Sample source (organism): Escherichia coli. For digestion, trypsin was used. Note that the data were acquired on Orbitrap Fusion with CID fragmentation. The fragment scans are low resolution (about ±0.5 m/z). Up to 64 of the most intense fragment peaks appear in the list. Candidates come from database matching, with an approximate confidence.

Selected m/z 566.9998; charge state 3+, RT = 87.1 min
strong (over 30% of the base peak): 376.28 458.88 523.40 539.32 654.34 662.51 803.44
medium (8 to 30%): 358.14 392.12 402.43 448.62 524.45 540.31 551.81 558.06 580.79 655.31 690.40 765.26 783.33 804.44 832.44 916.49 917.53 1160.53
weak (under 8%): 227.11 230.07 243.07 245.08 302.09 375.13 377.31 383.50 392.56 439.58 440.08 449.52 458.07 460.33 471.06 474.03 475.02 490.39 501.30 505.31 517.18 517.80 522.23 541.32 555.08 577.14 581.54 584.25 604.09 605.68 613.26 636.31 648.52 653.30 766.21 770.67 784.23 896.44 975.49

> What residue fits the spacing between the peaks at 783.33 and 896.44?
Difference 113.11, in line with leucine or isoleucine (L/I) (residue mass 113.08).

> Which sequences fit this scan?
[+229.1629]-FAELLLEDYK[+229.1629]
Confidence: 99%

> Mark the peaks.
y1: 376.28
y2: 539.32
y3: 654.34
y4: 783.33
y4²⁺: 392.12
y5: 896.44
y5²⁺: 448.62
y6²⁺: 505.31
b4: 690.40
b5: 803.44
b5²⁺: 402.43
b6: 916.49
b6²⁺: 458.88
b7²⁺: 523.40
b8: 1160.53
b8²⁺: 580.79
b9²⁺: 662.51
y3-H2O: 636.31
y2 13C: 540.31
y3 13C: 655.31
y4 13C: 784.23
b5 13C: 804.44
b6 13C: 917.53